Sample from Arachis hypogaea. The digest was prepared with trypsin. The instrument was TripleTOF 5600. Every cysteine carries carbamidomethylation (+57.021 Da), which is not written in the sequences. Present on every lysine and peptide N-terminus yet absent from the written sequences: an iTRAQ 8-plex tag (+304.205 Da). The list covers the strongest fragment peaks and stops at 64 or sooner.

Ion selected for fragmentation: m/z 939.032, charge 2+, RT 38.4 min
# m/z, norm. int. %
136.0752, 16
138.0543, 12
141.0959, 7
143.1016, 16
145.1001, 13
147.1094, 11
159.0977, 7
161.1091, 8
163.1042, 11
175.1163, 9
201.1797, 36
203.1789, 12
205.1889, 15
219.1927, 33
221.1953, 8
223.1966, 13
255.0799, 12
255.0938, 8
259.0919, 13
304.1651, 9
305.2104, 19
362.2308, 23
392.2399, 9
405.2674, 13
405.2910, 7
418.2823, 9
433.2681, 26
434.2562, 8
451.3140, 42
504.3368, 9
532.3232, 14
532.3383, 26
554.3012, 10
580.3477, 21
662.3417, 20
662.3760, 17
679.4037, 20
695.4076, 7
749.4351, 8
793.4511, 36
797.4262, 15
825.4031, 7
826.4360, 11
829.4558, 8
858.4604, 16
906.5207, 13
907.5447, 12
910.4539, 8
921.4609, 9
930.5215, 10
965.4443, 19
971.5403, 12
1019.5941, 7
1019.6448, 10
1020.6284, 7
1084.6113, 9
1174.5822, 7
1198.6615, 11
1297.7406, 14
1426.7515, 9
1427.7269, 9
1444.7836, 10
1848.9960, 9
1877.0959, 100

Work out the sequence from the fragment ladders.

The precursor appears at m/z 939.032 with charge 2+; its neutral mass is 1876.049 Da.

y ladder (C-terminus first), start = water + proton (19.018):
y1 451.3140: +432.2962 = K(+304.21)
y2 580.3477: +129.0337 = E
y 971.5403: +391.1926 = a gap, left open
y 1084.6113: +113.0710 = L/I
y 1198.6615: +114.0502 = N
y 1444.7836: +246.1221 = a gap (could be F + V, or M(+15.99) + V, in either order)
Intact peptide (MH+) less the final y ion: 432.27 = a gap (could be Q, or A + G, after taking off the terminal +304.21, in either order)

The b series goes from the N-terminus, and its starting value is a proton (1.007):
b1 362.2308: +361.2235 = G with the terminal +304.21
b2 433.2681: +71.0373 = A
b3 532.3383: +99.0702 = V
b4 679.4037: +147.0654 = F
b5 793.4511: +114.0474 = N
b6 906.5207: +113.0696 = L/I
b7 1019.5941: +113.0734 = L/I

The complement of y 580.3477 lies 278.12 from b 1019.5941: a gap (could be F + M, in either order)

From these steps alone: GAVFNLL[gap 278.12]EK. Any L could be I.

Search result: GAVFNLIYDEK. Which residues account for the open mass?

- YD: calculated 278.090, observed 278.12
Peptide mass: 1876.056 Da (calculated).

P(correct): 99%
Assignments:
* 451.3140 = y1
* 580.3477 = y2
* 858.4604 = y4
* 971.5403 = y5
* 1084.6113 = y6
* 1198.6615 = y7
* 1444.7836 = y9
* 362.2308 = b1
* 433.2681 = b2
* 532.3383 = b3
* 679.4037 = b4
* 793.4511 = b5
* 906.5207 = b6
* 1019.5941 = b7
* 1426.7515 = b10
* 405.2674 = a2
* 504.3368 = a3
* 930.5215 = p-NH3++
* 136.0752 = imm(Y)
* 305.2104 = whole tag